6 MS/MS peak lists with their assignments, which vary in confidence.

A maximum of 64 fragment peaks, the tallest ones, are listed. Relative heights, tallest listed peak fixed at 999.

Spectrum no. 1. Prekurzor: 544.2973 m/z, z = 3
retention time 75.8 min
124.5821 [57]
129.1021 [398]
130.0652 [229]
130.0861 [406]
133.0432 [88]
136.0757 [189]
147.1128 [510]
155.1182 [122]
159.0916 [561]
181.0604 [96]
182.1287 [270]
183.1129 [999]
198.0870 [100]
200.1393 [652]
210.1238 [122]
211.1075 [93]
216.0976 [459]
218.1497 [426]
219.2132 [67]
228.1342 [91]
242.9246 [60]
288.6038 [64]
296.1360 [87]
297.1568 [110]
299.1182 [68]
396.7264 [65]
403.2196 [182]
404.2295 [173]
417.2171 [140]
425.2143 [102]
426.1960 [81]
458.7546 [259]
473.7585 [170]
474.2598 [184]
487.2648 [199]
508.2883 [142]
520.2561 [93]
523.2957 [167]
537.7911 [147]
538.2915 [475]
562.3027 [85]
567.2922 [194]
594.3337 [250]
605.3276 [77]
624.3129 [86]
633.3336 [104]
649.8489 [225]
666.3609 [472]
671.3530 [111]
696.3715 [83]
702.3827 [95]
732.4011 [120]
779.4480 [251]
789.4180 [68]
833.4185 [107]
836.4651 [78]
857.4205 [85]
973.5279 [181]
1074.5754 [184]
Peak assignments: 147.1128 is y1 +K, 218.1497 is y2 +A, 404.2295 is y3 +W, 567.2922 is y4 +Y, 666.3609 is y5 +V, 779.4480 is y6 +L, 458.7546 is y7++ +H, 973.5279 is y8 +G, 487.2648 is y8++, 1074.5754 is y9 +T, 537.7911 is y9++, 594.3337 is y10++ +L, 228.1342 is b2 +QV, 129.1021 is y1-H2O, 130.0861 is y1-NH3, 649.8489 is y11-NH3++, 210.1238 is b2-H2O, 211.1075 is b2-NH3, 297.1568 is b3-H2O, 425.2143 is b4-H2O, 426.1960 is b4-NH3, 696.3715 is b7-H2O, 833.4185 is b8-H2O, 417.2171 is b8-H2O++, 473.7585 is b9-H2O++, 523.2957 is b10-H2O++, 200.1393 is a2, 538.2915 is p-NH3+++, 198.0870 is internal SQ-H2O, 216.0976 is internal SQ, 296.1360 is internal TGH, 520.2561 is internal VYWA, 562.3027 is internal LVYW, 136.0757 is imm Y, 159.0916 is imm W, 474.2598 is b9-H2O++ iso1
Assignment: QVSQLTGHLVYWAK isolated at M+1
ID confidence: very strong, 99%
Species: Trichoplusia ni
Order not fixed by the main ion series: Q1-V2, S3-Q4

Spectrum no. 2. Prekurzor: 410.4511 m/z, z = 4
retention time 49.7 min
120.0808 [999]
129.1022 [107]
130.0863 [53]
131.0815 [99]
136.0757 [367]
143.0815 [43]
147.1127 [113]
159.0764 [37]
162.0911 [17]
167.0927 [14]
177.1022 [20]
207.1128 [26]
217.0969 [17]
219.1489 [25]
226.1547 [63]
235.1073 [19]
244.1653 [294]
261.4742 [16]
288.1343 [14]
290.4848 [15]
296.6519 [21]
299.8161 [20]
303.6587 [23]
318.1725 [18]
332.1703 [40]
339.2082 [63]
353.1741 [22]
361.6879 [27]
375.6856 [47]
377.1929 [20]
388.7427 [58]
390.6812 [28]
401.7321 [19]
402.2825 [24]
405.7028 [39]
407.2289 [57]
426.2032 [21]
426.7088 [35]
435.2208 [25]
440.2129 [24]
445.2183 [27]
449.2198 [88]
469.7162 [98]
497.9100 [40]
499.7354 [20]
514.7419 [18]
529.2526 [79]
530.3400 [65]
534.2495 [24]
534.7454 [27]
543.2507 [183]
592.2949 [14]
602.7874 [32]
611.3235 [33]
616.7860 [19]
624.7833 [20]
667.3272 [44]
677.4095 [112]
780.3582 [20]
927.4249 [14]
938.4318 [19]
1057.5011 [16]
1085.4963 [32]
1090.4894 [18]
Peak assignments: 147.1127 is y1 +K, 244.1653 is y2 +P, 407.2289 is y3 +Y, 611.3235 is y5 +GF, 667.3272 is y11++, 445.2183 is y11+++, 497.9100 is y13+++ +SA, 235.1073 is b2 +FS, 377.1929 is b6++, 405.7028 is b7++ +G, 449.2198 is b8++ +S, 299.8161 is b8+++, 514.7419 is b9++ +M, 1085.4963 is b10 +G, 543.2507 is b10++, 616.7860 is b11++ +F, 129.1022 is y1-H2O, 130.0863 is y1-NH3, 226.1547 is y2-H2O, 217.0969 is b2-H2O, 288.1343 is b3-H2O, 440.2129 is b8-H2O++, 534.2495 is b10-H2O++, 207.1128 is a2, 1057.5011 is a10, 131.0815 is internal SA-CO, 159.0764 is internal SA, 592.2949 is internal PRH[+57.0215]GS, 120.0808 is imm F, 136.0757 is imm Y
Assignment: FSAPRH[+57.0215]GSMGFYPK
ID confidence: moderate, 70%

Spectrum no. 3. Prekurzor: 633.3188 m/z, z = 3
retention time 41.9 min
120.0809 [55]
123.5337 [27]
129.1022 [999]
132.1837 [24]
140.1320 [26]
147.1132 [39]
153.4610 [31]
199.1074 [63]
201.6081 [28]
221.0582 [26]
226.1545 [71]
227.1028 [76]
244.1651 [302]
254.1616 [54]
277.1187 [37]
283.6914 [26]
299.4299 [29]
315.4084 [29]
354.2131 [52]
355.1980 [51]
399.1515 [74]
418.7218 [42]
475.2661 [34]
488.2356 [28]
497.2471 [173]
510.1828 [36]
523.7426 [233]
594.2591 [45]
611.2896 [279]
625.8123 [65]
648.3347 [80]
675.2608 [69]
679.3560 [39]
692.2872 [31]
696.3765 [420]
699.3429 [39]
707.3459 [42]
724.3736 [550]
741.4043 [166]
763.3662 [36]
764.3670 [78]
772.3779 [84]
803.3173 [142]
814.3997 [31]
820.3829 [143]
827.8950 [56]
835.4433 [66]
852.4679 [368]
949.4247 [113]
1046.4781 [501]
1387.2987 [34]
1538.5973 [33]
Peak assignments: 147.1132 is y1 +K, 244.1651 is y2 +P, 648.3347 is y5 +FEQ, 763.3662 is y6 +D, 820.3829 is y7 +G, 949.4247 is y8 +E, 1046.4781 is y9 +P, 523.7426 is y9++, 254.1616 is b2 +RP, 497.2471 is b4 +QD, 611.2896 is b5 +N, 724.3736 is b6 +L, 852.4679 is b7 +K, 475.2661 is b8++ +P, 625.8123 is b11++ +EGD, 699.3429 is b12++ +F, 827.8950 is b14++ +EQ, 129.1022 is y1-H2O, 226.1545 is y2-H2O, 354.2131 is y3-H2O, 355.1980 is y3-NH3, 594.2591 is b5-NH3, 707.3459 is b6-NH3, 835.4433 is b7-NH3, 696.3765 is a6, 199.1074 is internal PE-CO, 227.1028 is internal PE, 277.1187 is internal FE, 399.1515 is internal PEGD, 675.2608 is internal PEGDFE, 120.0809 is imm F
Assignment: RPQDNLKPEGDFEQPK
ID confidence: strong, 90%
Order not fixed by the main ion series: R1-P2, Q3-D4, E13-Q14

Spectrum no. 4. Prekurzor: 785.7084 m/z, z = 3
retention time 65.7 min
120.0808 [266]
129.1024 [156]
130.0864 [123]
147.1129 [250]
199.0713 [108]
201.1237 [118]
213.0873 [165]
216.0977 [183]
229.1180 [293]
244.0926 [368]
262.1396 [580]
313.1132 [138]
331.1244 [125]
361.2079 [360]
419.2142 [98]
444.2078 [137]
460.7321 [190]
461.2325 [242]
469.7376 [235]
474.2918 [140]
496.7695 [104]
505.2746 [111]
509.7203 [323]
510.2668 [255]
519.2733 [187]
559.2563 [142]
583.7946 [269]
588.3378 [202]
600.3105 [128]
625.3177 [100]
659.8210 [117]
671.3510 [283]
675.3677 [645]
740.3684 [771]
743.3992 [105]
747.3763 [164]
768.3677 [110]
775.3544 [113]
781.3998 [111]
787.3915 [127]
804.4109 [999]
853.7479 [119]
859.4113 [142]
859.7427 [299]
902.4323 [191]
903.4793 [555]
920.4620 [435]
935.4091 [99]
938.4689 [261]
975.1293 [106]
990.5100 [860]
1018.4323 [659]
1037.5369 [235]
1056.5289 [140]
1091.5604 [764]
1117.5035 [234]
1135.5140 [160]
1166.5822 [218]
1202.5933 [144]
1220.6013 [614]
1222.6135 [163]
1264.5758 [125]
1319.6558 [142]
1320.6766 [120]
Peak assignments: 147.1129 is y1 +K, 262.1396 is y2 +D, 361.2079 is y3 +V, 474.2918 is y4 +I, 588.3378 is y5 +N, 675.3677 is y6 +S, 804.4109 is y7 +E, 903.4793 is y8 +V, 990.5100 is y9 +S, 1091.5604 is y10 +T, 1220.6013 is y11 +E, 244.0926 is b2 +NE, 600.3105 is b5 +TRV, 671.3510 is b6 +A, 1135.5140 is b10, 129.1024 is y1-H2O, 130.0864 is y1-NH3, 787.3915 is y7-NH3, 1202.5933 is y11-H2O, 740.3684 is b7-H3PO4, 419.2142 is b8-H3PO4++, 938.4689 is b9-H3PO4, 1018.4323 is b9-H2O, 469.7376 is b9-H3PO4++, 509.7203 is b9-H2O++, 1037.5369 is b10-H3PO4, 1117.5035 is b10-H2O, 519.2733 is b10-H3PO4++, 559.2563 is b10-H2O++, 1166.5822 is b11-H3PO4, 583.7946 is b11-H3PO4++, 216.0977 is a2, 201.1237 is internal TV, 229.1180 is internal VE, 313.1132 is internal ESN-H2O, 331.1244 is internal ESN, 444.2078 is internal ESNI
Assignment: NETRVAS[+79.9663]PTVETSVESNIVDK
ID confidence: very strong, 98%
Species: Trichoplusia ni
Order not fixed by the main ion series: N1-E2, T3-V5, S7-V10

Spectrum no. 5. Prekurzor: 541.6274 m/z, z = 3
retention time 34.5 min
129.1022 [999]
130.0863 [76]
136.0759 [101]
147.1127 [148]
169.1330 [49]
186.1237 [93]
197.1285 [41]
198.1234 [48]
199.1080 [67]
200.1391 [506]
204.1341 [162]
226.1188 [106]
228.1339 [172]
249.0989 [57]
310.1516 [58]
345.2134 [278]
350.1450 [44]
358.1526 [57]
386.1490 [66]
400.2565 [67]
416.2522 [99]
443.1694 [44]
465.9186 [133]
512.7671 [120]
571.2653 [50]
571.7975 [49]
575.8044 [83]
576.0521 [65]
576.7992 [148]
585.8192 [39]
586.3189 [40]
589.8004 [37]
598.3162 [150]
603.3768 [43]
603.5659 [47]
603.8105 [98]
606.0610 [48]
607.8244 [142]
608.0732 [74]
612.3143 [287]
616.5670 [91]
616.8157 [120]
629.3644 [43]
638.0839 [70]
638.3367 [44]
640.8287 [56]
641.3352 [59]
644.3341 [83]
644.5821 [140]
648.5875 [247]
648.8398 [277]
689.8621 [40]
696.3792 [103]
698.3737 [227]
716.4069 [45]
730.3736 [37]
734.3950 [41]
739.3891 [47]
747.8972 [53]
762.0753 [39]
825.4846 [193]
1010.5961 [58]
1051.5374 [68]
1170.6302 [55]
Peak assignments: nothing assigned
Assignment: no peptide assigned

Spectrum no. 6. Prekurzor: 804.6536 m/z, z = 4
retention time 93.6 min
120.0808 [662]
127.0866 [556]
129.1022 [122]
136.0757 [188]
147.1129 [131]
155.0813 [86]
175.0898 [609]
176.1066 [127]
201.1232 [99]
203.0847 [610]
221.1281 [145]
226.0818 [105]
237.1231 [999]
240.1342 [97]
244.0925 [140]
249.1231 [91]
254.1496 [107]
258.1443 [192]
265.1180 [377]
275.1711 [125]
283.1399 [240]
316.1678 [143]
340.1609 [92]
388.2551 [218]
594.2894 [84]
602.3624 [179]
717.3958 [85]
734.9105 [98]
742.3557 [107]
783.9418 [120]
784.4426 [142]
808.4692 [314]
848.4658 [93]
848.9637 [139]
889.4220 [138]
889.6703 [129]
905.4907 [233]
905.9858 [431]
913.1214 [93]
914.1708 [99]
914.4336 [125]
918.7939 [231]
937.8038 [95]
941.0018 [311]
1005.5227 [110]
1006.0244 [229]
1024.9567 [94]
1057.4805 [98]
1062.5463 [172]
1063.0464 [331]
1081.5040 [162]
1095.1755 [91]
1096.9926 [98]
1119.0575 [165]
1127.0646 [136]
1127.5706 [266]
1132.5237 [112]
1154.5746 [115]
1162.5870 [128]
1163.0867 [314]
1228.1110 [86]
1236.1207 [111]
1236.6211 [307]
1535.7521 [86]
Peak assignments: 147.1129 is y1 +K, 275.1711 is y2 +Q, 388.2551 is y3 +L, 808.4692 is y7, 783.9418 is y13++, 848.4658 is y14++ +E, 905.4907 is y15++ +N, 941.0018 is y16++ +A, 1005.5227 is y17++ +E, 1062.5463 is y18++ +N, 1127.0646 is y19++ +E, 1162.5870 is y20++ +A, 1236.1207 is y21++ +F, 203.0847 is b2 +AM, 316.1678 is b3 +L, 742.3557 is b8, 889.4220 is b9 +F, 129.1022 is y1-H2O, 258.1443 is y2-NH3, 175.0898 is a2, 283.1399 is internal PGQ, 340.1609 is internal GPGQ, 120.0808 is imm F, 784.4426 is y13++ iso1, 848.9637 is y14++ iso1, 905.9858 is y15++ iso1, 1006.0244 is y17++ iso1, 1063.0464 is y18++ iso1, 1127.5706 is y19++ iso1, 1163.0867 is y20++ iso1, 1236.6211 is y21++ iso1
Assignment: AMLSGPGQFAENEANEVNFREIPSHVLQK isolated at M+3
ID confidence: very strong, 99%
Species: Trichoplusia ni
Order not fixed by the main ion series: A1-M2, S4-Q8, V17-I22, P23-V26

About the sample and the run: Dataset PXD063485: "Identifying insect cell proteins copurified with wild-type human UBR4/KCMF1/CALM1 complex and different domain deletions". The sample was taken from Trichoplusia ni. Complexes overexpressed in High Five cells, purified by HisTrap and size-exclusion chromatography; in-solution urea denaturation, DTT/IAA, digestion with trypsin, LysC or AspN (semi-specific N-terminal search); Orbitrap Exploris 480. Experimental condition: strain: High Five cells; material: purified recombinant human UBR4/KCMF1/CALM1 complex with copurified insect proteins; extract: HisTrap affinity and size-exclusion purification. Peptides were produced with trypsin as the protease. Mass spectrometer Orbitrap Exploris 480, fragmentation HCD.